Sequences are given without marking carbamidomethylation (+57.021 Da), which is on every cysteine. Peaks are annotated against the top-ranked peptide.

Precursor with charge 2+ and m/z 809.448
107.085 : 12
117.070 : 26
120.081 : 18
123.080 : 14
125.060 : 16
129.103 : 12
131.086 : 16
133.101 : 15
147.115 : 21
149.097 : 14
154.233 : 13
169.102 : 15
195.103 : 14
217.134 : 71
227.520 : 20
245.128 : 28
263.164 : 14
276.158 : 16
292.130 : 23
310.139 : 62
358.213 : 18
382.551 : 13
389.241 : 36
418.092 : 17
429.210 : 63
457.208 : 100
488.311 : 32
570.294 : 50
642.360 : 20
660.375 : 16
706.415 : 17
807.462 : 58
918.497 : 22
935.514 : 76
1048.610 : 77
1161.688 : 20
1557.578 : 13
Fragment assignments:
| m/z | ion |
|---|---|
| 147.115 | y1 |
| 276.158 | y2 |
| 389.241 | y3 |
| 488.311 | y4 |
| 706.415 | y6 |
| 807.462 | y7 |
| 935.514 | y8 |
| 1048.610 | y9 |
| 1161.688 | y10 |
| 310.139 | b3 |
| 457.208 | b4 |
| 570.294 | b5 |
| 129.103 | y1-H2O |
| 918.497 | y8-NH3 |
| 292.130 | b3-H2O |
| 217.134 | PF-CO internal |
| 245.128 | PF internal |
| 358.213 | PFL internal |
| 120.081 | F immonium |
Suggested sequence: [Glu->pyro-Glu]-ETPFLLQTFAVLEK, 0.75; anything else, 0.25

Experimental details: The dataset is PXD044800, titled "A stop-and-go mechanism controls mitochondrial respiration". Origin (species): Saccharomyces cerevisiae. Cleavage enzyme: trypsin. Spectra from Orbitrap Exploris 480.